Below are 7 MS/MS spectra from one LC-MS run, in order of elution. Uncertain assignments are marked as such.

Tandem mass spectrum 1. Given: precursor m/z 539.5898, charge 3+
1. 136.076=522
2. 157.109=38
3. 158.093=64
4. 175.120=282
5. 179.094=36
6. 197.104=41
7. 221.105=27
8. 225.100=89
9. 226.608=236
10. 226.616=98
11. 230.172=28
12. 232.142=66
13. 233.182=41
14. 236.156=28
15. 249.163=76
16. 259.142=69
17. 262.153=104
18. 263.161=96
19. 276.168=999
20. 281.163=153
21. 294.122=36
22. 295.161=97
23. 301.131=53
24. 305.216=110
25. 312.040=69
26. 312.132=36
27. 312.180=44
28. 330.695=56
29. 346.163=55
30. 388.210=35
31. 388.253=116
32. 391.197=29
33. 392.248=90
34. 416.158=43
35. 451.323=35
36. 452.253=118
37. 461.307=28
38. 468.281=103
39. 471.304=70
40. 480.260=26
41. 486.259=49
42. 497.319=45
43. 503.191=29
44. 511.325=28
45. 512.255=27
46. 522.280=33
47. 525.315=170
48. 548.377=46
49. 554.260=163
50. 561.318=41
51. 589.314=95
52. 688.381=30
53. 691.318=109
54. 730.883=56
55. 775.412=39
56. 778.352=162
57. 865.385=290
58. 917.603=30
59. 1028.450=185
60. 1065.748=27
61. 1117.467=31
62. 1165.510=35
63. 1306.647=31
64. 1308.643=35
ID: (tmtpro)-M(ox)HYSSHYDTR
Conf.: very strong, 99%
PTMs: a TMTpro tag on the N-terminus and oxidation on M1
Explained intensity: 66%
Order taken from the database: none
Marked peaks:
1. 136.076=522 (imm Y)
2. 157.109=38 (y(1)-18)
3. 158.093=64 (y(1)-17)
4. 175.120=282 (y(1))
5. 179.094=36 (n/a)
6. 197.104=41 (int SH-28)
7. 221.105=27 (n/a)
8. 225.100=89 (int SH)
9. 226.608=236 (n/a)
10. 226.616=98 (n/a)
11. 230.172=28 (n/a)
12. 232.142=66 (n/a)
13. 233.182=41 (n/a)
14. 236.156=28 (n/a)
15. 249.163=76 (n/a)
16. 259.142=69 (y(2)-17)
17. 262.153=104 (n/a)
18. 263.161=96 (n/a)
19. 276.168=999 (y(2))
20. 281.163=153 (n/a)
21. 294.122=36 (int SSH-18)
22. 295.161=97 (b(2)(2+))
23. 301.131=53 (int HY)
24. 305.216=110 (cleaved tag)
25. 312.040=69 (n/a)
26. 312.132=36 (int SSH)
27. 312.180=44 (n/a)
28. 330.695=56 (n/a)
29. 346.163=55 (y(5)(2+))
30. 388.210=35 (n/a)
31. 388.253=116 (n/a)
32. 391.197=29 (y(3))
33. 392.248=90 (n/a)
34. 416.158=43 (int HYD)
35. 451.323=35 (n/a)
36. 452.253=118 (b(1))
37. 461.307=28 (n/a)
38. 468.281=103 (n/a)
39. 471.304=70 (n/a)
40. 480.260=26 (n/a)
41. 486.259=49 (n/a)
42. 497.319=45 (n/a)
43. 503.191=29 (int SHYD)
44. 511.325=28 (n/a)
45. 512.255=27 (n/a)
46. 522.280=33 (n/a)
47. 525.315=170 (b(2)-64)
48. 548.377=46 (n/a)
49. 554.260=163 (y(4))
50. 561.318=41 (a(2))
51. 589.314=95 (b(2))
52. 688.381=30 (b(3)-64)
53. 691.318=109 (y(5))
54. 730.883=56 (n/a)
55. 775.412=39 (b(4)-64)
56. 778.352=162 (y(6))
57. 865.385=290 (y(7))
58. 917.603=30 (n/a)
59. 1028.450=185 (y(8))
60. 1065.748=27 (n/a)
61. 1117.467=31 (n/a)
62. 1165.510=35 (y(9))
63. 1306.647=31 (n/a)
64. 1308.643=35 (n/a)

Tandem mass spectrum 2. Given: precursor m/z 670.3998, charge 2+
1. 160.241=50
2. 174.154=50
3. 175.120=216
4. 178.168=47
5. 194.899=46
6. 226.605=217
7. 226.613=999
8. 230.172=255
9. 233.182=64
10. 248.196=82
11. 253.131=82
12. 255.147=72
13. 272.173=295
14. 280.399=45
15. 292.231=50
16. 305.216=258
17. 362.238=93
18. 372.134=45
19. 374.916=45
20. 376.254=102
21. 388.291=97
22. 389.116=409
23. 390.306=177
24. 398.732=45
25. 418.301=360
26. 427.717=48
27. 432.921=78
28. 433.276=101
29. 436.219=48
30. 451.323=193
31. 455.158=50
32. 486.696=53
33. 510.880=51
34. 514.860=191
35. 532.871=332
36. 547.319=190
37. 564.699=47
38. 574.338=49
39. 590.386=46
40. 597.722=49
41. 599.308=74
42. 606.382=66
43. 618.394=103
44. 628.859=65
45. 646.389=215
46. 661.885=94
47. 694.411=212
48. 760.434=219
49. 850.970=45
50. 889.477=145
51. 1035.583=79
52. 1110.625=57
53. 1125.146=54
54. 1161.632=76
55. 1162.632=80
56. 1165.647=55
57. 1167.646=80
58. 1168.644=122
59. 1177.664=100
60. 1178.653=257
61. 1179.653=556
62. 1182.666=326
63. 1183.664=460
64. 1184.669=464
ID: (tmtpro)-GANVNEK(tmtpro)
Conf.: moderate, 70%
Marked peaks:
1. 160.241=50 (n/a)
2. 174.154=50 (n/a)
3. 175.120=216 (n/a)
4. 178.168=47 (n/a)
5. 194.899=46 (n/a)
6. 226.605=217 (n/a)
7. 226.613=999 (n/a)
8. 230.172=255 (n/a)
9. 233.182=64 (n/a)
10. 248.196=82 (n/a)
11. 253.131=82 (n/a)
12. 255.147=72 (n/a)
13. 272.173=295 (n/a)
14. 280.399=45 (n/a)
15. 292.231=50 (n/a)
16. 305.216=258 (cleaved tag)
17. 362.238=93 (b(1))
18. 372.134=45 (n/a)
19. 374.916=45 (n/a)
20. 376.254=102 (n/a)
21. 388.291=97 (n/a)
22. 389.116=409 (n/a)
23. 390.306=177 (n/a)
24. 398.732=45 (n/a)
25. 418.301=360 (n/a)
26. 427.717=48 (n/a)
27. 432.921=78 (n/a)
28. 433.276=101 (b(2))
29. 436.219=48 (n/a)
30. 451.323=193 (y(1))
31. 455.158=50 (n/a)
32. 486.696=53 (n/a)
33. 510.880=51 (n/a)
34. 514.860=191 (n/a)
35. 532.871=332 (n/a)
36. 547.319=190 (b(3))
37. 564.699=47 (n/a)
38. 574.338=49 (n/a)
39. 590.386=46 (n/a)
40. 597.722=49 (n/a)
41. 599.308=74 (n/a)
42. 606.382=66 (n/a)
43. 618.394=103 (a(4))
44. 628.859=65 (n/a)
45. 646.389=215 (b(4))
46. 661.885=94 (p-17(2+))
47. 694.411=212 (y(3))
48. 760.434=219 (b(5))
49. 850.970=45 (n/a)
50. 889.477=145 (b(6))
51. 1035.583=79 (n/a)
52. 1110.625=57 (n/a)
53. 1125.146=54 (n/a)
54. 1161.632=76 (n/a)
55. 1162.632=80 (n/a)
56. 1165.647=55 (n/a)
57. 1167.646=80 (n/a)
58. 1168.644=122 (n/a)
59. 1177.664=100 (n/a)
60. 1178.653=257 (n/a)
61. 1179.653=556 (n/a)
62. 1182.666=326 (n/a)
63. 1183.664=460 (n/a)
64. 1184.669=464 (n/a)

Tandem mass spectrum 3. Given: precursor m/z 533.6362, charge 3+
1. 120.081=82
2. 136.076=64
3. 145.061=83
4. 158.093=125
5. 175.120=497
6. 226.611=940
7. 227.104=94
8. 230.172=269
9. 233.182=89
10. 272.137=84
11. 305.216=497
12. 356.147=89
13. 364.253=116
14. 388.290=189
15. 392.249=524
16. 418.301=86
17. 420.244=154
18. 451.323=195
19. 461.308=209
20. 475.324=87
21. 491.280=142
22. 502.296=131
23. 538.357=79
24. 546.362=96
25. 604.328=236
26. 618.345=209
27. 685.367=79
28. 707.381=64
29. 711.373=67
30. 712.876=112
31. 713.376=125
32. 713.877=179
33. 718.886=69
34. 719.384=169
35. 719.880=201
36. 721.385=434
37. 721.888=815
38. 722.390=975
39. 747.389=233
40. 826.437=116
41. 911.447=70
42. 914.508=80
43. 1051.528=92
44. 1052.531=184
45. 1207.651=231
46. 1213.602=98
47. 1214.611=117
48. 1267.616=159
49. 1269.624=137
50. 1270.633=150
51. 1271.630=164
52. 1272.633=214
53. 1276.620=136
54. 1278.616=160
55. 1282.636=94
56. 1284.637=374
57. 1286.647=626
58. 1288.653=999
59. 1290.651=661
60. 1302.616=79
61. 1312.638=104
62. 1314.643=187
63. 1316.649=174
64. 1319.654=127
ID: (tmtpro)-SPEEMK(tmtpro)NR
Conf.: weak, 55%
Marked peaks:
1. 120.081=82 (n/a)
2. 136.076=64 (n/a)
3. 145.061=83 (n/a)
4. 158.093=125 (y(1)-17)
5. 175.120=497 (y(1))
6. 226.611=940 (n/a)
7. 227.104=94 (n/a)
8. 230.172=269 (n/a)
9. 233.182=89 (n/a)
10. 272.137=84 (y(2)-17)
11. 305.216=497 (cleaved tag)
12. 356.147=89 (n/a)
13. 364.253=116 (a(1))
14. 388.290=189 (n/a)
15. 392.249=524 (b(1))
16. 418.301=86 (n/a)
17. 420.244=154 (n/a)
18. 451.323=195 (n/a)
19. 461.308=209 (a(2))
20. 475.324=87 (n/a)
21. 491.280=142 (y(5)(2+))
22. 502.296=131 (n/a)
23. 538.357=79 (n/a)
24. 546.362=96 (n/a)
25. 604.328=236 (y(7)(2+))
26. 618.345=209 (b(3))
27. 685.367=79 (n/a)
28. 707.381=64 (n/a)
29. 711.373=67 (n/a)
30. 712.876=112 (n/a)
31. 713.376=125 (n/a)
32. 713.877=179 (n/a)
33. 718.886=69 (n/a)
34. 719.384=169 (n/a)
35. 719.880=201 (n/a)
36. 721.385=434 (n/a)
37. 721.888=815 (n/a)
38. 722.390=975 (n/a)
39. 747.389=233 (b(4))
40. 826.437=116 (n/a)
41. 911.447=70 (n/a)
42. 914.508=80 (n/a)
43. 1051.528=92 (n/a)
44. 1052.531=184 (n/a)
45. 1207.651=231 (y(7))
46. 1213.602=98 (n/a)
47. 1214.611=117 (n/a)
48. 1267.616=159 (n/a)
49. 1269.624=137 (n/a)
50. 1270.633=150 (n/a)
51. 1271.630=164 (n/a)
52. 1272.633=214 (n/a)
53. 1276.620=136 (n/a)
54. 1278.616=160 (n/a)
55. 1282.636=94 (n/a)
56. 1284.637=374 (n/a)
57. 1286.647=626 (n/a)
58. 1288.653=999 (n/a)
59. 1290.651=661 (n/a)
60. 1302.616=79 (n/a)
61. 1312.638=104 (n/a)
62. 1314.643=187 (n/a)
63. 1316.649=174 (n/a)
64. 1319.654=127 (n/a)

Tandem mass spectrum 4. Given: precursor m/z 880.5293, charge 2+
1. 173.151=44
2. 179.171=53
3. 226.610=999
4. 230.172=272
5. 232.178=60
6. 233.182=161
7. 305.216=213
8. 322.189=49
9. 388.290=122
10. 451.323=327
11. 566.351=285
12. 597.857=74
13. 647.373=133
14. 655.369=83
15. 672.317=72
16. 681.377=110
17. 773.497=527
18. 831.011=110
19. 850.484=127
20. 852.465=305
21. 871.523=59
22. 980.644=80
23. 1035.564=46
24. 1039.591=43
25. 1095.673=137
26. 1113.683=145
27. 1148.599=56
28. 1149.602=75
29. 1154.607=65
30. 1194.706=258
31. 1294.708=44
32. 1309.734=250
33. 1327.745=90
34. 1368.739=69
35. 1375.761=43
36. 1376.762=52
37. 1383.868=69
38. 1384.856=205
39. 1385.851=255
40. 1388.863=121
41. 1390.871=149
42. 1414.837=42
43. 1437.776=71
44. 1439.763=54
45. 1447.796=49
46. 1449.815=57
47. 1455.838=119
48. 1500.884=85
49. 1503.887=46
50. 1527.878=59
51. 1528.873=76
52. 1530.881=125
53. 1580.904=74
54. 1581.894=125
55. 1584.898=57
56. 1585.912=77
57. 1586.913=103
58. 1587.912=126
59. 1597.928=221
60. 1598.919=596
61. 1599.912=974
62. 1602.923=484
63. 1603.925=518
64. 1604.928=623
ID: (ac)-GDK(tmtpro)K(tmtpro)DDK(tmtpro)
Conf.: very strong, 99%
PTMs: acetylation on the N-terminus, a TMTpro tag on K3, a TMTpro tag on K4 and a TMTpro tag on K7
Explained intensity: 25%
Order taken from the database: none
Marked peaks:
1. 173.151=44 (n/a)
2. 179.171=53 (n/a)
3. 226.610=999 (n/a)
4. 230.172=272 (n/a)
5. 232.178=60 (n/a)
6. 233.182=161 (n/a)
7. 305.216=213 (cleaved tag)
8. 322.189=49 (n/a)
9. 388.290=122 (n/a)
10. 451.323=327 (y(1))
11. 566.351=285 (y(2))
12. 597.857=74 (b(5)(2+))
13. 647.373=133 (b(3))
14. 655.369=83 (b(6)(2+))
15. 672.317=72 (n/a)
16. 681.377=110 (y(3))
17. 773.497=527 (y(5)(2+))
18. 831.011=110 (y(6)(2+))
19. 850.484=127 (n/a)
20. 852.465=305 (n/a)
21. 871.523=59 (p-18(2+))
22. 980.644=80 (int DK(tmtpro)K(tmtpro))
23. 1035.564=46 (n/a)
24. 1039.591=43 (n/a)
25. 1095.673=137 (y(4)-18)
26. 1113.683=145 (y(4))
27. 1148.599=56 (n/a)
28. 1149.602=75 (n/a)
29. 1154.607=65 (n/a)
30. 1194.706=258 (b(5))
31. 1294.708=44 (n/a)
32. 1309.734=250 (b(6))
33. 1327.745=90 (n/a)
34. 1368.739=69 (n/a)
35. 1375.761=43 (n/a)
36. 1376.762=52 (n/a)
37. 1383.868=69 (n/a)
38. 1384.856=205 (n/a)
39. 1385.851=255 (n/a)
40. 1388.863=121 (n/a)
41. 1390.871=149 (n/a)
42. 1414.837=42 (n/a)
43. 1437.776=71 (n/a)
44. 1439.763=54 (n/a)
45. 1447.796=49 (n/a)
46. 1449.815=57 (n/a)
47. 1455.838=119 (n/a)
48. 1500.884=85 (n/a)
49. 1503.887=46 (n/a)
50. 1527.878=59 (n/a)
51. 1528.873=76 (n/a)
52. 1530.881=125 (n/a)
53. 1580.904=74 (n/a)
54. 1581.894=125 (n/a)
55. 1584.898=57 (n/a)
56. 1585.912=77 (n/a)
57. 1586.913=103 (n/a)
58. 1587.912=126 (n/a)
59. 1597.928=221 (n/a)
60. 1598.919=596 (n/a)
61. 1599.912=974 (n/a)
62. 1602.923=484 (n/a)
63. 1603.925=518 (n/a)
64. 1604.928=623 (n/a)

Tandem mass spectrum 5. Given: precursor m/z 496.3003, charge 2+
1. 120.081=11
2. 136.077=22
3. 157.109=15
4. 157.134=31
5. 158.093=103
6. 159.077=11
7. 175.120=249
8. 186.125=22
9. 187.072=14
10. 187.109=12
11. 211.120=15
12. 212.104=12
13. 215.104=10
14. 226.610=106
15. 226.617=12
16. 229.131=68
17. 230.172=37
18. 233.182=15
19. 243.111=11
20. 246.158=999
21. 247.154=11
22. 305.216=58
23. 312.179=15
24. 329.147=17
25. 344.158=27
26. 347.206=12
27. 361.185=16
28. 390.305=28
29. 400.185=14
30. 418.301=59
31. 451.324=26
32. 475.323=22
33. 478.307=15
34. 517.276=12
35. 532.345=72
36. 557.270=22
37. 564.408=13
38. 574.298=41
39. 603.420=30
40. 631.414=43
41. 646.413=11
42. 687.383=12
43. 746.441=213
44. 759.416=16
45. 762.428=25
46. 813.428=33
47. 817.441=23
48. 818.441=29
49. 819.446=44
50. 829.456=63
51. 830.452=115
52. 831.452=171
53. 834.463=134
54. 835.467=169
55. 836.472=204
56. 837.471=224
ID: (tmtpro)-LGGVDAR
Conf.: strong, 90%
PTMs: a TMTpro tag on the N-terminus
Explained intensity: 56%
Order taken from the database: none
Marked peaks:
1. 120.081=11 (n/a)
2. 136.077=22 (n/a)
3. 157.109=15 (y(1)-18)
4. 157.134=31 (n/a)
5. 158.093=103 (y(1)-17)
6. 159.077=11 (int DA-28)
7. 175.120=249 (y(1))
8. 186.125=22 (n/a)
9. 187.072=14 (int DA)
10. 187.109=12 (int VD-28)
11. 211.120=15 (n/a)
12. 212.104=12 (n/a)
13. 215.104=10 (int VD)
14. 226.610=106 (n/a)
15. 226.617=12 (n/a)
16. 229.131=68 (y(2)-17)
17. 230.172=37 (n/a)
18. 233.182=15 (n/a)
19. 243.111=11 (n/a)
20. 246.158=999 (y(2))
21. 247.154=11 (n/a)
22. 305.216=58 (cleaved tag)
23. 312.179=15 (n/a)
24. 329.147=17 (int GGVD)
25. 344.158=27 (y(3)-17)
26. 347.206=12 (n/a)
27. 361.185=16 (y(3))
28. 390.305=28 (a(1))
29. 400.185=14 (n/a)
30. 418.301=59 (b(1))
31. 451.324=26 (n/a)
32. 475.323=22 (b(2))
33. 478.307=15 (n/a)
34. 517.276=12 (y(5))
35. 532.345=72 (b(3))
36. 557.270=22 (y(6)-17)
37. 564.408=13 (n/a)
38. 574.298=41 (y(6))
39. 603.420=30 (a(4))
40. 631.414=43 (b(4))
41. 646.413=11 (n/a)
42. 687.383=12 (n/a)
43. 746.441=213 (b(5))
44. 759.416=16 (n/a)
45. 762.428=25 (n/a)
46. 813.428=33 (n/a)
47. 817.441=23 (n/a)
48. 818.441=29 (n/a)
49. 819.446=44 (n/a)
50. 829.456=63 (n/a)
51. 830.452=115 (n/a)
52. 831.452=171 (n/a)
53. 834.463=134 (n/a)
54. 835.467=169 (n/a)
55. 836.472=204 (n/a)
56. 837.471=224 (n/a)

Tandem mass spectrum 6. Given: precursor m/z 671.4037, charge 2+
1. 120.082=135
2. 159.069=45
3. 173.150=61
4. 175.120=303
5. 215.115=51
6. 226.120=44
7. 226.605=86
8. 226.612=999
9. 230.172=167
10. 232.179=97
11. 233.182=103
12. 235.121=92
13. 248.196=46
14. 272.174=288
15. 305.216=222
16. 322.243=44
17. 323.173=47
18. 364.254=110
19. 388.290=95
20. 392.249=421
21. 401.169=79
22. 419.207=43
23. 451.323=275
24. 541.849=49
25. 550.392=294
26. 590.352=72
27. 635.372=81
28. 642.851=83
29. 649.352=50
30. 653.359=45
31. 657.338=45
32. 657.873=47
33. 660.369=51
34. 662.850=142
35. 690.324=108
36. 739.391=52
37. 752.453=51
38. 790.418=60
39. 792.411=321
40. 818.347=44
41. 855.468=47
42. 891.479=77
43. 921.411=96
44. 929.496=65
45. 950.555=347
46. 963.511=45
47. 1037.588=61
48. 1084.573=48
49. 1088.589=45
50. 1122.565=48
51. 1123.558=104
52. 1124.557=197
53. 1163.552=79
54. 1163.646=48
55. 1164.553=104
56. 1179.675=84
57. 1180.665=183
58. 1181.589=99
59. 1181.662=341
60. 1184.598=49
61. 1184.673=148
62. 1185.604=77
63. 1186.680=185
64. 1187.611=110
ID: (tmtpro)-SPTSDVK(tmtpro)
Conf.: weak, 45%
Marked peaks:
1. 120.082=135 (n/a)
2. 159.069=45 (n/a)
3. 173.150=61 (n/a)
4. 175.120=303 (n/a)
5. 215.115=51 (n/a)
6. 226.120=44 (n/a)
7. 226.605=86 (n/a)
8. 226.612=999 (n/a)
9. 230.172=167 (n/a)
10. 232.179=97 (n/a)
11. 233.182=103 (n/a)
12. 235.121=92 (n/a)
13. 248.196=46 (n/a)
14. 272.174=288 (n/a)
15. 305.216=222 (cleaved tag)
16. 322.243=44 (n/a)
17. 323.173=47 (n/a)
18. 364.254=110 (a(1))
19. 388.290=95 (n/a)
20. 392.249=421 (b(1))
21. 401.169=79 (int PTSD)
22. 419.207=43 (n/a)
23. 451.323=275 (y(1))
24. 541.849=49 (n/a)
25. 550.392=294 (y(2))
26. 590.352=72 (b(3))
27. 635.372=81 (n/a)
28. 642.851=83 (n/a)
29. 649.352=50 (n/a)
30. 653.359=45 (n/a)
31. 657.338=45 (n/a)
32. 657.873=47 (n/a)
33. 660.369=51 (n/a)
34. 662.850=142 (n/a)
35. 690.324=108 (n/a)
36. 739.391=52 (n/a)
37. 752.453=51 (y(4))
38. 790.418=60 (n/a)
39. 792.411=321 (b(5))
40. 818.347=44 (n/a)
41. 855.468=47 (n/a)
42. 891.479=77 (b(6))
43. 921.411=96 (n/a)
44. 929.496=65 (n/a)
45. 950.555=347 (y(6))
46. 963.511=45 (n/a)
47. 1037.588=61 (n/a)
48. 1084.573=48 (n/a)
49. 1088.589=45 (n/a)
50. 1122.565=48 (n/a)
51. 1123.558=104 (n/a)
52. 1124.557=197 (n/a)
53. 1163.552=79 (n/a)
54. 1163.646=48 (n/a)
55. 1164.553=104 (n/a)
56. 1179.675=84 (n/a)
57. 1180.665=183 (n/a)
58. 1181.589=99 (n/a)
59. 1181.662=341 (n/a)
60. 1184.598=49 (n/a)
61. 1184.673=148 (n/a)
62. 1185.604=77 (n/a)
63. 1186.680=185 (n/a)
64. 1187.611=110 (n/a)

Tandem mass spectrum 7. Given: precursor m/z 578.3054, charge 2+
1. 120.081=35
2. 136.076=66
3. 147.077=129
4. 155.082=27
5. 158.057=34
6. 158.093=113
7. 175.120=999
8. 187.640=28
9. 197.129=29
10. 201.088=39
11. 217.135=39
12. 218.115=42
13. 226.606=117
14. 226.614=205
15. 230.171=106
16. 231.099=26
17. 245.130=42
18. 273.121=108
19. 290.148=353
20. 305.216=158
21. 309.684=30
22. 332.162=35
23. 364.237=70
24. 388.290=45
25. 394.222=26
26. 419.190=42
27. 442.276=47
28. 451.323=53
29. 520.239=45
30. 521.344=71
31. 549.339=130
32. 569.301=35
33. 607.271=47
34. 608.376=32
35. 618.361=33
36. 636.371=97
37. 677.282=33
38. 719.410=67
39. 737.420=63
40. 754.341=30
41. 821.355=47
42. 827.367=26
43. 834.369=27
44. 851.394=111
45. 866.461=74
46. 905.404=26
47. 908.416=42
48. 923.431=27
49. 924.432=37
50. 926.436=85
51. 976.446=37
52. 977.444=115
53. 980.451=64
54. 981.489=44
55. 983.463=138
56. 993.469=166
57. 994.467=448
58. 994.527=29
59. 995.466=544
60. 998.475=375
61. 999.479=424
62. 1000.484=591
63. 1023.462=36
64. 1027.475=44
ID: (tmtpro)-PFSTEDR
Conf.: strong, 90%
PTMs: a TMTpro tag on the N-terminus
Explained intensity: 35%
Order taken from the database: none
Marked peaks:
1. 120.081=35 (imm F)
2. 136.076=66 (n/a)
3. 147.077=129 (n/a)
4. 155.082=27 (n/a)
5. 158.057=34 (n/a)
6. 158.093=113 (y(1)-17)
7. 175.120=999 (y(1))
8. 187.640=28 (n/a)
9. 197.129=29 (n/a)
10. 201.088=39 (n/a)
11. 217.135=39 (n/a)
12. 218.115=42 (n/a)
13. 226.606=117 (n/a)
14. 226.614=205 (n/a)
15. 230.171=106 (n/a)
16. 231.099=26 (n/a)
17. 245.130=42 (n/a)
18. 273.121=108 (y(2)-17)
19. 290.148=353 (y(2))
20. 305.216=158 (cleaved tag)
21. 309.684=30 (n/a)
22. 332.162=35 (n/a)
23. 364.237=70 (n/a)
24. 388.290=45 (n/a)
25. 394.222=26 (n/a)
26. 419.190=42 (y(3))
27. 442.276=47 (n/a)
28. 451.323=53 (n/a)
29. 520.239=45 (y(4))
30. 521.344=71 (a(2))
31. 549.339=130 (b(2))
32. 569.301=35 (p-18(2+))
33. 607.271=47 (y(5))
34. 608.376=32 (a(3))
35. 618.361=33 (b(3)-18)
36. 636.371=97 (b(3))
37. 677.282=33 (n/a)
38. 719.410=67 (b(4)-18)
39. 737.420=63 (b(4))
40. 754.341=30 (y(6))
41. 821.355=47 (n/a)
42. 827.367=26 (n/a)
43. 834.369=27 (n/a)
44. 851.394=111 (n/a)
45. 866.461=74 (b(5))
46. 905.404=26 (n/a)
47. 908.416=42 (n/a)
48. 923.431=27 (n/a)
49. 924.432=37 (n/a)
50. 926.436=85 (n/a)
51. 976.446=37 (n/a)
52. 977.444=115 (n/a)
53. 980.451=64 (n/a)
54. 981.489=44 (b(6))
55. 983.463=138 (n/a)
56. 993.469=166 (n/a)
57. 994.467=448 (n/a)
58. 994.527=29 (n/a)
59. 995.466=544 (n/a)
60. 998.475=375 (n/a)
61. 999.479=424 (n/a)
62. 1000.484=591 (n/a)
63. 1023.462=36 (n/a)
64. 1027.475=44 (n/a)

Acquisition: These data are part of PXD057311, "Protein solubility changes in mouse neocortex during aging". Sampled organism(s): Mus musculus. Recorded for this sample: run type: fraction series; material: neocortex; fraction: basic pH fraction 64. The proteins were cleaved with trypsin. MS instrument: Orbitrap Exploris 480 | fragmentation: HCD.